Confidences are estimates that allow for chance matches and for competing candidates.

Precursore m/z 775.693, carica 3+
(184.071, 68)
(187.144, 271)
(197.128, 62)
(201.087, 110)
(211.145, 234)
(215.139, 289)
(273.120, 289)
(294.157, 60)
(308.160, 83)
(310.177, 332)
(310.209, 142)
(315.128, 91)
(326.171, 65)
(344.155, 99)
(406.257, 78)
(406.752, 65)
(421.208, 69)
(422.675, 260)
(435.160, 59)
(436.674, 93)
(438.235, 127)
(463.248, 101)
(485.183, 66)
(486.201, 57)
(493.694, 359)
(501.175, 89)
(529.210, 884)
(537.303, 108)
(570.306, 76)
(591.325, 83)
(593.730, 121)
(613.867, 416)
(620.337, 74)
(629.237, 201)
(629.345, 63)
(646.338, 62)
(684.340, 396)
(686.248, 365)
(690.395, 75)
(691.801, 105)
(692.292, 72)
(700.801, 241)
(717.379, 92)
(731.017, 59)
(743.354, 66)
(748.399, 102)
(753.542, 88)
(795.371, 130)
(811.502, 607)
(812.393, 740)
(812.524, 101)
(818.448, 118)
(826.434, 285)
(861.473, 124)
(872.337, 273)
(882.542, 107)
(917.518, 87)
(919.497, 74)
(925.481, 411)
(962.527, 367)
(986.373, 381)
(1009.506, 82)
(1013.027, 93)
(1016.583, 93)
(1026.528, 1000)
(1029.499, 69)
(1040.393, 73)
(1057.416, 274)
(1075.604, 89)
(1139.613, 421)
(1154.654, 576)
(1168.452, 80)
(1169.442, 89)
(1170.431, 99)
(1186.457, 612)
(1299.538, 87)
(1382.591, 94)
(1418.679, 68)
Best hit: C[Carbamidomethyl]PQDQGWNAEITLQM[Oxidation]VQYK
Chance of being right: 0.80
Other candidates: PC[Carbamidomethyl]QDQGWNAEITLQM[Oxidation]VQYK, probability 0.15
Precursor neutral mass: 2324.057 Da
Ion assignments (first sequence): internal IT-CO (187.14), internal IT-H2O (197.13), internal AE (201.09), internal IT (215.14), y2 (310.18), internal NAE (315.13), y3-NH3 (421.21), y3 (438.24), y7 2+ (463.25), b4 (501.18), y4 (537.30), y9 2+ (570.31), y5-CH4SO (620.34), b5 (629.24), y5 (684.34), b6 (686.25), y6-CH4SO (748.40), y6-NH3 (795.37), y6 (812.39), b7 (872.34), y7 (925.48), y8-CH4SO (962.53), b8 (986.37), y8-NH3 (1009.51), y8 (1026.53), b9-NH3 (1040.39), b9 (1057.42), y9 (1139.61), b10-H2O (1168.45), b10-NH3 (1169.44), b10 (1186.46), b11 (1299.54), b12-H2O (1382.59)

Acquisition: Source organism: Homo sapiens. The peptides come from proteins digested with trypsin. The spectra were recorded with HCD fragmentation.